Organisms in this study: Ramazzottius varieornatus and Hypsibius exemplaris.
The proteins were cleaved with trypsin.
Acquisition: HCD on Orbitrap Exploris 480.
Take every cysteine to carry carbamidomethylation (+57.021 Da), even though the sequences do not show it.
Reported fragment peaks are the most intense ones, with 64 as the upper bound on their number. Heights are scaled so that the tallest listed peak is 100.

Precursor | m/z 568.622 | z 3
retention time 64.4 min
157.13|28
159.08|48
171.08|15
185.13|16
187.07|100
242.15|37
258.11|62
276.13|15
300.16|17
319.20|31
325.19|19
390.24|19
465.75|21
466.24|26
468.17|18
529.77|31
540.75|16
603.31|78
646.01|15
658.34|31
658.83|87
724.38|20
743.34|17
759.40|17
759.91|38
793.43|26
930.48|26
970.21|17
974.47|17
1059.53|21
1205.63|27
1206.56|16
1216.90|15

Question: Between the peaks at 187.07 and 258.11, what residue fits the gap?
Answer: The match is alanine (A): gap 71.04, residue mass 71.04.

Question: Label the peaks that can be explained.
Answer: 319.20 y3 +TAK, 390.24 y4 +A, 793.43 y7 +QFQ, 930.48 y8 +H, 465.75 y8++, 529.77 y10++ +GA, 1205.63 y11 +F, 603.31 y11++, 759.40 y14++ +ALQ, 187.07 b2 +AD, 258.11 b3 +A, 658.34 y12-H2O++, 658.83 y12-NH3++, 159.08 a2, 157.13 internal-AL-CO, 185.13 internal-AL, 242.15 internal-LQ, 276.13 internal-QF, 300.16 internal-DAL

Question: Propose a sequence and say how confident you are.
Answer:
  ADALQFGAHQFQATAK: 99%

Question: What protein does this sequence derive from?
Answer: V-SNARE coiled-coil homology domain-containing protein (RvY_02620-1, A0A1D1UR60, Ramazzottius varieornatus), residues 60 to 75 (other genes whose proteins hold it: 1).

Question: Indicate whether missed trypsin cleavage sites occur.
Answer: Zero.